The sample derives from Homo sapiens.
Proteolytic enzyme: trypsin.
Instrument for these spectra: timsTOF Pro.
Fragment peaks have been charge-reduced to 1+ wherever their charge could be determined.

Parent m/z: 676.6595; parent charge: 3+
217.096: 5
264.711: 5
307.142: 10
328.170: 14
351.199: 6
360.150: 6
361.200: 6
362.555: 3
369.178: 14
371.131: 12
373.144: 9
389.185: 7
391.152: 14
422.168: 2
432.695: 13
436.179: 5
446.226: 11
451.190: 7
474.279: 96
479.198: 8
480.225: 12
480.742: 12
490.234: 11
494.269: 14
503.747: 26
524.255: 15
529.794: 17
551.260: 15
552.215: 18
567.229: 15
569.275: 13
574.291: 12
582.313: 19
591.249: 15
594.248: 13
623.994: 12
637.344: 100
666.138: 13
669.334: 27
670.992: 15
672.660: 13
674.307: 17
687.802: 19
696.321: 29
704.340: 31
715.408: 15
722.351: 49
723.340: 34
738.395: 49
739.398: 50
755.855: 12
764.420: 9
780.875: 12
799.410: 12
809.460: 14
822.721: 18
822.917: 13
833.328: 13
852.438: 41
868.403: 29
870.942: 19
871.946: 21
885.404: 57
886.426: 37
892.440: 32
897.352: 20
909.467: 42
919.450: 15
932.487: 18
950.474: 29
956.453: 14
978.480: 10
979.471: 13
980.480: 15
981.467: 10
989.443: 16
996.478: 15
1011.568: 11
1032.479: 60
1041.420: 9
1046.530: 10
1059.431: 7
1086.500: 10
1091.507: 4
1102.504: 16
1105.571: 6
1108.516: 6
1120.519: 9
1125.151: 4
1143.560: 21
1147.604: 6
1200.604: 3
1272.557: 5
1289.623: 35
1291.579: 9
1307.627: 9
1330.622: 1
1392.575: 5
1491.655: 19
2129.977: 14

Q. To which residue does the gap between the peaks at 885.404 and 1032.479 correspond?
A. The two peaks differ by 147.075; this matches phenylalanine (F), residue mass 147.068.

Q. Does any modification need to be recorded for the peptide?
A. No modifications to list.

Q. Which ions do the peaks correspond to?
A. y2 +WR 361.200, y3 +L 474.279, y4 +Y 637.344, y5 +T 738.395, y6 +N 852.438, y7 +G 909.467, y8 +S 996.478, y9 +F 1143.560, b7 722.351, b8 +Y 885.404, b9 +F 1032.479, b13^2 696.321, y7-NH3 892.440, y7-H2O^2 446.226, y8-H2O 978.480, y8-NH3 979.471, y8-NH3^2 490.234, b6-H2O 591.249, b7-H2O 704.340, b10-H2O^2 551.260, b12-H2O 1272.557, b13-NH3^2 687.802, prec-NH3^3 670.992, int(SGNT) 360.150, y8-NH3 isotope 980.480

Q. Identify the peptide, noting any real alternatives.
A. EADVHGIYFSGNTYLWR
Confidence in the match: 0.99

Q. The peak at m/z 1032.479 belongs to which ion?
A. That's b9 at m/z 1032.479, in other words the first 9 residues (EADVHGIYF), charge 1+.

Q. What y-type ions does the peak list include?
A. y2, y3, y4, y5, y6, y7, y8 and y9.

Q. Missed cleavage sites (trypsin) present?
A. No, none.

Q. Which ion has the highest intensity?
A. m/z 637.344 is y4: the last 4 residues (YLWR), charge 1+.